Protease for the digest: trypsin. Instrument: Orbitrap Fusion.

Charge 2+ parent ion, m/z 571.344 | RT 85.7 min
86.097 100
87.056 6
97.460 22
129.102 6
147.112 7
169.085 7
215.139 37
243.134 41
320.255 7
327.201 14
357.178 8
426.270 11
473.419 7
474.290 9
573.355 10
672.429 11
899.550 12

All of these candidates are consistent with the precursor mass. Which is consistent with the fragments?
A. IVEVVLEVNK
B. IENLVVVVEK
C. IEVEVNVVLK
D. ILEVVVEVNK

B
The b and y ions that match come to 1 for A, 7 for B, 3 for C and 1 for D.

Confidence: high
Ion assignments: y(1) at 147.112, y(4) at 474.290, y(5) at 573.355, y(6) at 672.429, y(8) at 899.550, b(2) at 243.134, b(3) at 357.178, y(1)-H2O at 129.102, a(2) at 215.139, int(NLV) at 327.201, int(NLVV) at 426.270, imm L/I at 86.097, imm N at 87.056